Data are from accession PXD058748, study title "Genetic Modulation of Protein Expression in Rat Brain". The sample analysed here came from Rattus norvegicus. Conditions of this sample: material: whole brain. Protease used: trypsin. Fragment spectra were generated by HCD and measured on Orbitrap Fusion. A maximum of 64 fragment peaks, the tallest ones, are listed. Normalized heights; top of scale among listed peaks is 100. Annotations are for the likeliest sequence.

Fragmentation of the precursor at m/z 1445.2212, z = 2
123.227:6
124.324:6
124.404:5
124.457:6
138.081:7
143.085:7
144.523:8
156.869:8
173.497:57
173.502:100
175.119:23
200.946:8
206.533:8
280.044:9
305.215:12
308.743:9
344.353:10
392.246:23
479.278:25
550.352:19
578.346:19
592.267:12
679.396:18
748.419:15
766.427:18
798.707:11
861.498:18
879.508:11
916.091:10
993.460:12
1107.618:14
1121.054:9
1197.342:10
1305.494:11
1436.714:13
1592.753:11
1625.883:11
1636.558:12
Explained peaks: 175.119 = y(1), 592.267 = y(6), 993.460 = y(10), 392.246 = b(1), 479.278 = b(2), 578.346 = b(3), 679.396 = b(4), 766.427 = b(5), 879.508 = b(6), 1107.618 = b(8), 748.419 = b(5)-H2O, 861.498 = b(6)-H2O, 550.352 = a(3), 1436.714 = precursor-NH3^2, 305.215 = cleaved tag
ID: [+304.2071]-SSVTSLLDGLSQAFGEVSSQSGGTDR, high, 90%
Precursor mass error: -1.6 ppm
Backbone bonds with an ion: 10 of 25